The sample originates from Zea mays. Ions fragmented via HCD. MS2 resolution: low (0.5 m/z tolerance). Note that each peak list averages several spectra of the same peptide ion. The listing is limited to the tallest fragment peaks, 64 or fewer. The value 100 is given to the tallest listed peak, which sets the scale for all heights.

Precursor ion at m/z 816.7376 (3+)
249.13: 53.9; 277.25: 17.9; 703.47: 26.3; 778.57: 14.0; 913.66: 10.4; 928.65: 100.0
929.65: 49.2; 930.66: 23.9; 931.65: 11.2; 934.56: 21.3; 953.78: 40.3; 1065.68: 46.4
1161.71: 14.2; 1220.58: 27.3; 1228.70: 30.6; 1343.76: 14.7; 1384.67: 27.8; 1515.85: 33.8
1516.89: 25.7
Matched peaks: 928.65 y7 | 1065.68 y8 +H | 1228.70 y9 +Y | 1343.76 y10 +D | 1515.85 y12 +GD | 953.78 y16(2+) | 1220.58 b11 | 249.13 b2-18 | 929.65 y7 M+1 | 1516.89 y12 M+1
Proposed peptides:
* HEYLFGSVGDDYHLLIWDLR [90%]
Modifications: none; Calculated monoisotopic mass: 2447.1910 Da; Stretches of unproven order: H1-L4, F5-V8, G9-D10, L14-R20